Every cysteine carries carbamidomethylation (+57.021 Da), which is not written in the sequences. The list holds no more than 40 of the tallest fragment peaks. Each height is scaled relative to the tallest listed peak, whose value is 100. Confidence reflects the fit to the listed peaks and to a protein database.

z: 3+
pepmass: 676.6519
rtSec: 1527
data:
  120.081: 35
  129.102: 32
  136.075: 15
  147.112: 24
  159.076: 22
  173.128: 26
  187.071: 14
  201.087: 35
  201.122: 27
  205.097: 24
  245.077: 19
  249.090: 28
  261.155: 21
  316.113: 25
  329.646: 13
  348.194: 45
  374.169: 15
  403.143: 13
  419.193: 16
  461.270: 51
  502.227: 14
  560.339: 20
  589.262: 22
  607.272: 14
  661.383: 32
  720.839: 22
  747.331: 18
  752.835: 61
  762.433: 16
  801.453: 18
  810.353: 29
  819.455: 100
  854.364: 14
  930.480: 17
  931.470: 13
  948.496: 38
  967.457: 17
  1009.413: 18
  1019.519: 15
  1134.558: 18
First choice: M[Oxidation]TVTGTSAEDAEGTTVLSNK, probability 99%
Modifications: oxidation on M1
Theoretical neutral mass: 2026.9365 Da
Cleavages seen: 12 of 19
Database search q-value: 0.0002
Taxon: Stylophora pistillata
Order taken from the database: M1-T2, V3-T6, S7-E9, L17-S18
Fragment assignments:
129.102	y1-H2O
147.112	y1
159.076	int. TG
173.128	int. TV-CO
187.071	int. DA
201.087	int. AE
201.122	int. TV
245.077	int. ED
249.090	b2
261.155	y2
316.113	int. AED
403.143	int. SAED
461.270	y4
560.339	y5
589.262	b6-H2O
607.272	b6
661.383	y6
747.331	b8-H2O
762.433	y7
819.455	y8
930.480	y9-H2O
931.470	y9-NH3
948.496	y9
1009.413	b10
1134.558	y11

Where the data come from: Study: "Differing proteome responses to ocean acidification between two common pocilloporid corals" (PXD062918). Taxonomy: Stylophora pistillata. Experimental condition: material: whole body tissue; treatment: seawater pCO2 ~940 ppm; time: 62 days; medium: seawater at 28 C; method: Q Exactive HF, label-free. The peptides result from digestion with trypsin. Fragmented by HCD.